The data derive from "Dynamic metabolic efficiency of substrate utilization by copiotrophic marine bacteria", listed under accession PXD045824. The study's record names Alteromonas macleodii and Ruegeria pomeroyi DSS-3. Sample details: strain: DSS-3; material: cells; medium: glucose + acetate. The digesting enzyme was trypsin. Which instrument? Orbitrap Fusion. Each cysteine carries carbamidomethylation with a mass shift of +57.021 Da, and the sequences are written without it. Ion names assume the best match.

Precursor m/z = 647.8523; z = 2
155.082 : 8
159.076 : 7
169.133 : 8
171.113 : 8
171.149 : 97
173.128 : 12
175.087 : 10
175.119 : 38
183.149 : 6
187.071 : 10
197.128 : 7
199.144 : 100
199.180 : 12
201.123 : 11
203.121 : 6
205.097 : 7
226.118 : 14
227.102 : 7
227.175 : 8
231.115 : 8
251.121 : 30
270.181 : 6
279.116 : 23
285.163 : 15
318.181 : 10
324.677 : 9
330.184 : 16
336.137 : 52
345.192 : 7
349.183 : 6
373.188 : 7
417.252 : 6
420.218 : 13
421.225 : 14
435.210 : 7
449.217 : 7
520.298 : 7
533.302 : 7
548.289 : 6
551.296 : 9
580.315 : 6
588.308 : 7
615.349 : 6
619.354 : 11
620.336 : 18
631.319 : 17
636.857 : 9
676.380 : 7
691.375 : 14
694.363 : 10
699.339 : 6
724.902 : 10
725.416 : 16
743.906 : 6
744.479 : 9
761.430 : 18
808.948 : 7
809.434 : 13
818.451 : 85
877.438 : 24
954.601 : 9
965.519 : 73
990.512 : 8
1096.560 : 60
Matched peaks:
ion	m/z
b2+	199.144
a2+	171.149
y8+	818.451
y9+	965.519
y10+	1096.560
internal MFG	336.137
y1+	175.119
internal MF-CO	251.121
internal MF	279.116
y7+	761.430
y6-NH3+	631.319
b3+	330.184
internal PGA	226.118
internal FGL	318.181
y5+	551.296
y6++	324.677
internal PG	155.082
internal GL	171.113
internal VM	231.115
internal PGAF	373.188
internal FG	205.097
internal VM-CO	203.121
ID: VVMFGLPGAFTR
Confidence: 0.99
Could also be: n/a
Modifications: none
Error: -0.2 ppm
Protein's organism: Ruegeria pomeroyi
Probable second peptide in the scan: LIIKEFPILGEASLASSR (3+, m/z 648.71): b2+ 227.175, y3+ 349.183, y4+ 420.218, y5+ 533.302, y6+ 620.336, y7+ 691.375, y9+ 877.438, b8+ 954.601